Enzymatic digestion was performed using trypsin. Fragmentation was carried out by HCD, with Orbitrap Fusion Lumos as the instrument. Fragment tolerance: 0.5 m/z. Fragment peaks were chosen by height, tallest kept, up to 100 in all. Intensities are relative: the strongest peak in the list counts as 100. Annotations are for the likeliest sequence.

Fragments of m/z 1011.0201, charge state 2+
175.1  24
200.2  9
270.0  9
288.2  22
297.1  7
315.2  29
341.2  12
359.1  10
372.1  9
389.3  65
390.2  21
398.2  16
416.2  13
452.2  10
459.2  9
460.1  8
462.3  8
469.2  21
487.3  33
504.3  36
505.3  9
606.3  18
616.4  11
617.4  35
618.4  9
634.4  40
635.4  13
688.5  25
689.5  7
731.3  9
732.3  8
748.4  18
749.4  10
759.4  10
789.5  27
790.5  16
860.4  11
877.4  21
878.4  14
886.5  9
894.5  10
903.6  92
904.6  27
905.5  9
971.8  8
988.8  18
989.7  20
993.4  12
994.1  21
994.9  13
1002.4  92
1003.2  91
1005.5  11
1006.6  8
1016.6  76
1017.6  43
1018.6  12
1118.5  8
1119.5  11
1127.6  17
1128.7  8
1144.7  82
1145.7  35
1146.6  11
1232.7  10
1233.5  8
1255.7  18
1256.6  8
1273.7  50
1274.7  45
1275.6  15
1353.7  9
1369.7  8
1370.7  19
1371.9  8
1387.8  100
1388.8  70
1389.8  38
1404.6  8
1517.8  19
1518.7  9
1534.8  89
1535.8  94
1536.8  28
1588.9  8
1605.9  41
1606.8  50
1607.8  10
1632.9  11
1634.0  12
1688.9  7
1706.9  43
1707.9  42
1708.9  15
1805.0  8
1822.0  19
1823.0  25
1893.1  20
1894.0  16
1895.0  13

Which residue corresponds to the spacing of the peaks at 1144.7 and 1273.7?
It works out to 129.0, which fits glutamate (E) (residue mass 129.0).

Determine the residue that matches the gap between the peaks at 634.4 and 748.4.
They sit 114.0 apart, and that matches asparagine (N) (residue mass 114.0).

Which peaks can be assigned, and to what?
175.1 -> y1, 288.2 -> y2, 389.3 -> y3, 504.3 -> y4, 617.4 -> y5, 688.5 -> y6, 789.5 -> y7, 903.6 -> y8, 1016.6 -> y9, 1144.7 -> y10, 1273.7 -> y11, 1387.8 -> y12, 1534.8 -> y13, 1605.9 -> y14, 1706.9 -> y15, 1822.0 -> y16, 1893.1 -> y17, 200.2 -> b2, 315.2 -> b3, 416.2 -> b4, 487.3 -> b5, 634.4 -> b6, 748.4 -> b7, 877.4 -> b8, 1005.5 -> b9, 1118.5 -> b10, 1232.7 -> b11, 1404.6 -> b13, 1517.8 -> b14, 1632.9 -> b15, 886.5 -> y8-NH3, 1127.6 -> y10-NH3, 1255.7 -> y11-H2O, 1370.7 -> y12-NH3, 1688.9 -> y15-H2O, 1805.0 -> y16-NH3, 297.1 -> b3-H2O, 398.2 -> b4-H2O, 469.2 -> b5-H2O, 616.4 -> b6-H2O, 731.3 -> b7-NH3, 860.4 -> b8-NH3, 459.2 -> a5, 606.3 -> a6, 1002.4 -> precursor-H2O++, 390.2 -> y3 isotope, 505.3 -> y4 isotope, 618.4 -> y5 isotope, 635.4 -> b6 isotope, 689.5 -> y6 isotope, 749.4 -> b7 isotope, 790.5 -> y7 isotope, 878.4 -> b8 isotope, 904.6 -> y8 isotope, 1006.6 -> b9 isotope, 1017.6 -> y9 isotope, 1128.7 -> y10-NH3 isotope, 1145.7 -> y10 isotope, 1233.5 -> b11 isotope, 1274.7 -> y11 isotope, 1371.9 -> y12-NH3 isotope, 1388.8 -> y12 isotope, 1518.7 -> b14 isotope, 1535.8 -> y13 isotope, 1606.8 -> y14 isotope, 1634.0 -> b15 isotope, 1707.9 -> y15 isotope, 1823.0 -> y16 isotope, 1894.0 -> y17 isotope

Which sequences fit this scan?
1) KADTAFNEQLNTALDTLR - confident, 99%

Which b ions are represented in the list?
b2, b3, b4, b5, b6, b7, b8, b9, b10, b11, b13, b14 and b15.

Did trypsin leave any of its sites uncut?
1 left uncut: after K1.

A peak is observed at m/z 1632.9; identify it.
m/z 1632.9 is labelled b15, which refers to the first 15 residues (KADTAFNEQLNTALD), charge 1+.